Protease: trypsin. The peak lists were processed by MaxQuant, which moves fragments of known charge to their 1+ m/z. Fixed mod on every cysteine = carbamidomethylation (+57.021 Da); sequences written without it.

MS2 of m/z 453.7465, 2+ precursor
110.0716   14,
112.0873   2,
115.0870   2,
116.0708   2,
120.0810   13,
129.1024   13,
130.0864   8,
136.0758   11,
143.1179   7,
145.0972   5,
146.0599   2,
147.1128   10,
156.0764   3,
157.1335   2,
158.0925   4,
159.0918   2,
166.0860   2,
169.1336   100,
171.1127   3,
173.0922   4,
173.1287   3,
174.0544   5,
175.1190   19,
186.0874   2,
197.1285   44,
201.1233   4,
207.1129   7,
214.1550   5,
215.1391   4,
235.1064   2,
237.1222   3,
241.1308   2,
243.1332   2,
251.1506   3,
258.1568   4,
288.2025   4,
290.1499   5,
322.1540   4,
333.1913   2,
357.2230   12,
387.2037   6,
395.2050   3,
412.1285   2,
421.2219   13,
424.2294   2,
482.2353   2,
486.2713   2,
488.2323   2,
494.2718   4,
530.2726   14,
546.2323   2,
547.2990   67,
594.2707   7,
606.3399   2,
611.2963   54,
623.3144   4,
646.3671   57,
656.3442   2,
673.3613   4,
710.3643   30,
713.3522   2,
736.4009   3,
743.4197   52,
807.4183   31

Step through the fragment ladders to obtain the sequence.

The neutral mass of the precursor (m/z 453.7465, 2+) is 905.478 Da.

For the y series, read from the C-terminus and start from water plus a proton (19.018):
y1 175.1190: +156.1012 = R
y2 322.1540: +147.0350 = M(+15.99)
y3 421.2219: +99.0679 = V
y4 611.2963: +190.0744 = W(+3.99)
y5 710.3643: +99.0680 = V
y6 807.4183: +97.0540 = P
Subtracting the last y ion from MH+: 99.07 = V

For the b series, read from the N-terminus and start from a proton (1.007):
b2 197.1285: +196.1212 = a gap, perhaps P + V
b 486.2713: +289.1428 = a gap, left open
MH+ minus water minus the last b ion: 402.20 = a gap, left open

The peptide VPVW[+3.9949]VM[+15.9949]R is the match, with a theoretical mass of 905.479 Da.

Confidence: fairly confident, 90%
What each peak is:
a2	169.1336
y4-CH4SO	547.2990
y5-CH4SO	646.3671
y4	611.2963
y6-CH4SO	743.4197
b2	197.1285
y6	807.4183
y5	710.3643
y1	175.1190
y3	421.2219
y3-CH4SO	357.2230
y4-NH3	594.2707
internal-PVW[+3.9949]	387.2037
internal-VW[+3.9949]	290.1499
y1-NH3	158.0925
y2-CH4SO	258.1568
y2	322.1540
immonium W	159.0918
b4	486.2713
immonium R-NH3	112.0873